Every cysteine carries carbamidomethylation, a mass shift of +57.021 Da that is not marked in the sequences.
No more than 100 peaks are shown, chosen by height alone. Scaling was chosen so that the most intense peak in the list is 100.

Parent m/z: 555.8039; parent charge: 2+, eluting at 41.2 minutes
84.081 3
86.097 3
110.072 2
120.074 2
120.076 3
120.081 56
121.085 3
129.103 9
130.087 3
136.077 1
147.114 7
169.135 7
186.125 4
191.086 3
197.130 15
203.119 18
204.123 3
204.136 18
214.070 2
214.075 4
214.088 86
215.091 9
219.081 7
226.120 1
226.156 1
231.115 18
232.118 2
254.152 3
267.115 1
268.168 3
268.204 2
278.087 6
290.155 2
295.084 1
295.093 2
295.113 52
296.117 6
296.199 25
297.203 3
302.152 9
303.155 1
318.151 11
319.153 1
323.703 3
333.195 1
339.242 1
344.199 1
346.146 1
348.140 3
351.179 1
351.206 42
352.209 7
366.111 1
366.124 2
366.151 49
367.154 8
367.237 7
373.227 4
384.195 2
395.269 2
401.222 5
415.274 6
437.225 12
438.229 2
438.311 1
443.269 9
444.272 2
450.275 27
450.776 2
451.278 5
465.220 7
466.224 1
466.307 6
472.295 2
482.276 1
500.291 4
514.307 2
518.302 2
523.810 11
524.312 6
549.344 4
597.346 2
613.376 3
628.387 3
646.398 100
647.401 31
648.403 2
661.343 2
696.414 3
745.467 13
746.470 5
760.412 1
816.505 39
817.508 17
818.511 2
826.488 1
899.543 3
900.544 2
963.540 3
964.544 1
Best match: FM[Oxidation]AVPVVFGK, almost certain
PTMs: oxidation on M2; Elemental formula: C54H83N11O12S; Monoisotopic mass: 1109.5943 Da; Matched intensity: 79%; Bonds covered: 9 of 9; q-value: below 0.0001
Explained peaks: Imm-K-NH3 = 84.081, Imm-F = 120.081, Imm-F 13C = 121.085, y1-H2O = 129.103, y1-NH3 = 130.087, y1 = 147.114, int(VP-CO) = 169.135, y2-H2O = 186.125, int(M[Oxidation]A-CO) = 191.086, int(VP) = 197.130, y2 = 204.136, int(M[Oxidation]A) = 219.081, b2-CH4SO = 231.115, b2-CH4SO 13C = 232.118, a2 = 267.115, int(AVP) = 268.168, b2 = 295.113, b2 13C = 296.117, int(VPV) = 296.199, int(VPV) 13C = 297.203, b3-CH4SO = 302.152, b3-CH4SO 13C = 303.155, int(M[Oxidation]AV) = 318.151, int(M[Oxidation]AV) 13C = 319.153, y6++ = 323.703, y3-H2O = 333.195, b3-H2O = 348.140, y3 = 351.206, y3 13C = 352.209, b3 = 366.151, b3 13C = 367.154, int(AVPV) = 367.237, int(VPVV) = 395.269, b4-CH4SO = 401.222, a4 = 437.225, a4 13C = 438.229, int(PVVF) = 443.269, int(PVVF) 13C = 444.272, y4 = 450.275, y4 13C = 451.278, b4 = 465.220, b4 13C = 466.224, y9++ = 482.276, int(PVVFG) = 500.291, precursor-CH4SO++ = 523.810, precursor-CH4SO++ 13C = 524.312, y5 = 549.344, b6-CH4SO = 597.346, y6 = 646.398, y6 13C = 647.401, y6 13C2 = 648.403, b6 = 661.343, b7-CH4SO = 696.414, y7 = 745.467, y7 13C = 746.470, b7 = 760.412, y8 = 816.505, y8 13C = 817.508, y8 13C2 = 818.511, y9-CH4SO = 899.543, y9-CH4SO 13C = 900.544, y9 = 963.540, y9 13C = 964.544

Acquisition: The analysed material came from Prevotella intermedia ATCC 25611 = DSM 20706. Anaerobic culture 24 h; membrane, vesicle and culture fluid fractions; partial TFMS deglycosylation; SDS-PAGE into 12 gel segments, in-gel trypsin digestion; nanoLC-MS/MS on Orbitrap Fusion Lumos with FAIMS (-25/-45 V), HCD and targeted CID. Experimental condition: strain: ATCC 25611; medium: brain-heart infusion and tryptic soy broth with hemin, vitamin K and cysteine; time: 24 h growth. Proteins were subjected to digestion with trypsin. Instrument = Orbitrap Fusion Lumos.